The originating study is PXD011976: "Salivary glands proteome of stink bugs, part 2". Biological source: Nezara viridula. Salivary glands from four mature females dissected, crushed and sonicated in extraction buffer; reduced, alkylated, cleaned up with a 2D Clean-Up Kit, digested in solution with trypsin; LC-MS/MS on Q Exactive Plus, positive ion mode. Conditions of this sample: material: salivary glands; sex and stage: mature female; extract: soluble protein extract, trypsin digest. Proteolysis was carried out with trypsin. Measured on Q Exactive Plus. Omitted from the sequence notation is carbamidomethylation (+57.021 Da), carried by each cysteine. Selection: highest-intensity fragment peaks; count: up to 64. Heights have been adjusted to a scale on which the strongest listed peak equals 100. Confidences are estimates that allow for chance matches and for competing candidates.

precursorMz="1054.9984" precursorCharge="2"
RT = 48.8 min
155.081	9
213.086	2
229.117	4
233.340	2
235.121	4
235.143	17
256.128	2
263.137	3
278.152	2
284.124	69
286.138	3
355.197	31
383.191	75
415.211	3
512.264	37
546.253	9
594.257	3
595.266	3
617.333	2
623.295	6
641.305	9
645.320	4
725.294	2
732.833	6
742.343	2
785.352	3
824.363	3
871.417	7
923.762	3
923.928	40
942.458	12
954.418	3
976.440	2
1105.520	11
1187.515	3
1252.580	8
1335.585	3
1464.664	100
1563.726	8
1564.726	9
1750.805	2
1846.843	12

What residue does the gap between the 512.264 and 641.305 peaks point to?
Observed 129.041, residue mass 129.043, matched to glutamate (E).

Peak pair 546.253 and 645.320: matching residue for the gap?
The residue mass of valine (V) is 99.068, which matches the gap of 99.067.

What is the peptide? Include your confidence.
  YVPGEVPDFYAMVEPHMK, secure, 99%

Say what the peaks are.
internal-PG at 155.081, internal-PD at 213.086, internal-EV at 229.117, internal-PH at 235.121, a2 at 235.143, b2 at 263.137, y2 at 278.152, internal-PGE at 284.124, internal-GEV at 286.138, internal-VPGE at 383.191, y3 at 415.211, y4 at 512.264, b5 at 546.253, internal-PDFYA at 594.257, internal-PGEVPD at 595.266, y5-18 at 623.295, y5 at 641.305, b6 at 645.320, internal-PDFYAM at 725.294, y12^2 at 732.833, y7 at 871.417, y16^2 at 923.928, y8 at 942.458, y9 at 1105.520, y10 at 1252.580, y12 at 1464.664, y13 at 1563.726, y13 M+1 at 1564.726, y16 at 1846.843

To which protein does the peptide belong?
Neuropeptide (NEZAVI_LOCUS15864, A0A9P0HV58), residues 20 to 37 (other genes whose proteins hold it: 1).

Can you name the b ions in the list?
b2, b5 and b6.

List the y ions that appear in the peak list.
y2, y3, y4, y5, y7, y8, y9, y10, y12, y13 and y16.